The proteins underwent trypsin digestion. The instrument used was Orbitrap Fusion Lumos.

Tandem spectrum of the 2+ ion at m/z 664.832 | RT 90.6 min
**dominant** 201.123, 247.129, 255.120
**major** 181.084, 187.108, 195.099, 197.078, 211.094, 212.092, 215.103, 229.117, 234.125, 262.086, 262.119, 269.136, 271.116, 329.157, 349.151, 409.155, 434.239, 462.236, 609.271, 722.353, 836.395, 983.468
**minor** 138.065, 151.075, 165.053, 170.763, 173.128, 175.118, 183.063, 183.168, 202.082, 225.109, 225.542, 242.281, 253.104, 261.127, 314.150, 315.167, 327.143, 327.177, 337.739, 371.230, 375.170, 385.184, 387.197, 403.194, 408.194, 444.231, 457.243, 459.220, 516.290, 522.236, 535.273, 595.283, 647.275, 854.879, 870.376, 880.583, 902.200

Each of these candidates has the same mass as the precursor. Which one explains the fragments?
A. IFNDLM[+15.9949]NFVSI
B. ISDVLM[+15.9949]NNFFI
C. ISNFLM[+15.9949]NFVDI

Result: C, ISNFLM[+15.9949]NFVDI. Matched b and y ions stand at 0 for A, 1 for B and 7 for C.

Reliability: 0.99
Assignments:
173.13 a2
201.12 b2
229.12 y2-H2O
247.13 y2
315.17 b3
349.15 int. SNF
375.17 int. LM[+15.9949]N
408.19 int. FLM[+15.9949]
409.16 int. M[+15.9949]NF
434.24 a4
462.24 b4
522.24 int. NFLM[+15.9949]
722.35 b6
836.40 b7
983.47 b8